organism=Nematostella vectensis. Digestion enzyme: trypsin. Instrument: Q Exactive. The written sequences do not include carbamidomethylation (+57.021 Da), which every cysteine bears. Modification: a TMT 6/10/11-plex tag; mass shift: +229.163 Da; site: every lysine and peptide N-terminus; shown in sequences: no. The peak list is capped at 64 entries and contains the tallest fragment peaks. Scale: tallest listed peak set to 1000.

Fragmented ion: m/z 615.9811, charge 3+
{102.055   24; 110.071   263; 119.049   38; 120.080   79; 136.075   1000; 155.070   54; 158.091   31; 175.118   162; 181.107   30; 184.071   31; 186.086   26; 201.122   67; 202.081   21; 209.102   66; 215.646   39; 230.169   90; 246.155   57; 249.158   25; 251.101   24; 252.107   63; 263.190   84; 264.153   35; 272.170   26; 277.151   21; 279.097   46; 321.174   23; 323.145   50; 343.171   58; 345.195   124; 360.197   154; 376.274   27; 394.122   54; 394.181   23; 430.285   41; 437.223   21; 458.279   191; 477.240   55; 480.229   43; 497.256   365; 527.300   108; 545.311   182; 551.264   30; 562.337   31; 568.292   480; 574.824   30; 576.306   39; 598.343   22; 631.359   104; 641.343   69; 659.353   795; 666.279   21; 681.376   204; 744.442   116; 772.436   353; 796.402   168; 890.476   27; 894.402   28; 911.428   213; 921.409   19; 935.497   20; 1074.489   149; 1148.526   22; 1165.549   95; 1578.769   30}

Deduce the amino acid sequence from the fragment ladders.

Neutral mass 1844.921 Da (precursor m/z 615.9811, 3+).

The y-ion series, read from the C-terminus, with a start of 19.018 (water plus a proton):
y1 175.118: +156.100 = R
y2 246.155: +71.037 = A
y3 360.197: +114.042 = N
y4 497.256: +137.059 = H
y5 568.292: +71.036 = A
y6 681.376: +113.084 = L/I
y7 796.402: +115.026 = D
y8 911.428: +115.026 = D
y9 1074.489: +163.061 = Y
From the last y ion to the intact peptide (MH+): 771.44 = a gap, left open

b ions, from the N-terminus, starting at a proton (1.007):
b1 345.195: +344.188 = D with the terminal +229.16
b2 458.279: +113.084 = L/I
b3 545.311: +87.032 = S
b4 659.353: +114.042 = N
b5 772.436: +113.083 = L/I
b6 935.497: +163.061 = Y
b8 1165.549: +230.052 = tentatively D + D

Spectrum assigned to DISNLYDDIAHNAR (calc. 1844.922 Da). The masses do not tell L from I, so that choice is not read from the ladders.

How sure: 99%
Peak annotations:
| m/z | ion |
|---|---|
| 110.071 | imm. H |
| 136.075 | imm. Y |
| 158.091 | y1-NH3 |
| 175.118 | y1 |
| 181.107 | int AH-CO |
| 184.071 | int SN-H2O |
| 186.086 | int NA |
| 201.122 | int IS |
| 202.081 | int SN |
| 209.102 | int AH |
| 230.169 | cleaved tag |
| 246.155 | y2 |
| 249.158 | int LY-CO |
| 251.101 | int YD-CO |
| 252.107 | int HN |
| 277.151 | int LY |
| 279.097 | int YD |
| 323.145 | int AHN |
| 343.171 | y3-NH3 |
| 345.195 | b1 |
| 360.197 | y3 |
| 394.122 | int YDD |
| 394.181 | int AHNA |
| 430.285 | a2 |
| 458.279 | b2 |
| 480.229 | y4-NH3 |
| 497.256 | y4 |
| 527.300 | b3-H2O |
| 545.311 | b3 |
| 551.264 | y5-NH3 |
| 568.292 | y5 |
| 631.359 | a4 |
| 641.343 | b4-H2O |
| 659.353 | b4 |
| 681.376 | y6 |
| 744.442 | a5 |
| 772.436 | b5 |
| 796.402 | y7 |
| 894.402 | y8-NH3 |
| 911.428 | y8 |
| 935.497 | b6 |
| 1074.489 | y9 |
| 1148.526 | b8-NH3 |
| 1165.549 | b8 |